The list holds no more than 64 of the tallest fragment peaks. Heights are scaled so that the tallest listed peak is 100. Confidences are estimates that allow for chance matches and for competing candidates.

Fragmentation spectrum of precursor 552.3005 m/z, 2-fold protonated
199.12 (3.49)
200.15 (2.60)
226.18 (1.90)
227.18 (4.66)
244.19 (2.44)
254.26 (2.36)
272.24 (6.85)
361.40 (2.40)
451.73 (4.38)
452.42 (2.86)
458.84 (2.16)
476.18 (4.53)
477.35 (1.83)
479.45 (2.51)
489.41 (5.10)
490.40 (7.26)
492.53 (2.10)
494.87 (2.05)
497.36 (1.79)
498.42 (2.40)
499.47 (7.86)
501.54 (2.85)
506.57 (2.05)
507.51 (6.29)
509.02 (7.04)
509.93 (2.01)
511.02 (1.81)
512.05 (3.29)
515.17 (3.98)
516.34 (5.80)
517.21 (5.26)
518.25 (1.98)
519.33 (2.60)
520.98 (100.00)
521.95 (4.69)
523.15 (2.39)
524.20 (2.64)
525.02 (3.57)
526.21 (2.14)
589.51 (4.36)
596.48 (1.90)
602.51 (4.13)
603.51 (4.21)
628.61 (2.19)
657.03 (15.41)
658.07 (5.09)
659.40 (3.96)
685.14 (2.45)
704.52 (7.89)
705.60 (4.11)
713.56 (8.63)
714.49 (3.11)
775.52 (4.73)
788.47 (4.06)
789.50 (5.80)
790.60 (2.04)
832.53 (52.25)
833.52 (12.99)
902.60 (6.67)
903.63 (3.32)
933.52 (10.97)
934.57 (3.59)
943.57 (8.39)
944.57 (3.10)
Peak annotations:
m/z 361.40: y(3) +LTK
m/z 490.40: y(4) +E
m/z 589.51: y(5) +V
m/z 704.52: y(6) +D
m/z 775.52: y(7) +A
m/z 832.53: y(8) +G
m/z 933.52: y(9) +T
m/z 272.24: b(2) +[+57.0215]-LT
m/z 254.26: b(2)-H2O
m/z 497.36: b(5)-H2O
m/z 596.48: b(6)-H2O
m/z 244.19: a(2)
m/z 705.60: y(6) isotope
m/z 833.52: y(8) isotope
m/z 934.57: y(9) isotope
Sequences that fit: {"[+57.0215]-LTGADVELTK": "medium, 80%"}

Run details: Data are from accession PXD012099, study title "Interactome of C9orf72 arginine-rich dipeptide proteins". Species sampled: Drosophila melanogaster. The study identifies in vivo interaction partners of the toxic C9orf72 arginine-rich dipeptide repeat proteins (polyGR, polyPR) in adult Drosophila neurons. Tagged dipeptide proteins were expressed in adult neurons and purified by tandem affinity purification for LC-MS/MS, with polyGA as negative control and three independent replicates. Experimental condition: material: brain (adult neurons); genotype: elavGS-driven polyPR (90-100 repeats) with GSTAP tag; treatment: bait: polyPR; extract: tandem affinity purification (GSTAP). The peptides result from digestion with trypsin. Instrument: LTQ Orbitrap Velos (fragmentation by CID). MS2 resolution: low (0.5 m/z tolerance).